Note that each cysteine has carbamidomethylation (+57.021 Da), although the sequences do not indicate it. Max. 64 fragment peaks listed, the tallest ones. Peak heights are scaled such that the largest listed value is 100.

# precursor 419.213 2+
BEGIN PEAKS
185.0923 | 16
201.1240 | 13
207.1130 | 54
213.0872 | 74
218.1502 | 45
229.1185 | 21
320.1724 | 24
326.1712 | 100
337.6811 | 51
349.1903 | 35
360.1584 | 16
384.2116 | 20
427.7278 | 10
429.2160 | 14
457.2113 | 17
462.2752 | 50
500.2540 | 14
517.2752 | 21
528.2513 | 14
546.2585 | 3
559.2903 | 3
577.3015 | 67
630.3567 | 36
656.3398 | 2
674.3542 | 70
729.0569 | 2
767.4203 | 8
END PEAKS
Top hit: YPDLMAK
Assignment confidence: 99%
Not ruled out: none
Formula: C38H60N8O11S
Monoisotopic mass: 836.4102 Da
Bond coverage: 5 of 6
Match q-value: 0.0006
Observed mass: 836.411 Da
Residues the ladder does not order: A6-K7
Labelled peaks: 218.1502 y2, 349.1903 y3, 462.2752 y4, 577.3015 y5, 674.3542 y6, 337.6811 y6++, 201.1240 y2-NH3, 559.2903 y5-H2O, 656.3398 y6-H2O, 185.0923 int. PD-CO, 213.0872 int. PD, 229.1185 int. DL, 326.1712 int. PDL, 360.1584 int. DLM, 457.2113 int. PDLM, 528.2513 int. PDLMA

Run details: Species: Salmo salar. Experimental condition: material: blood plasma. Proteins were proteolysed with trypsin. Instrument used: Q Exactive.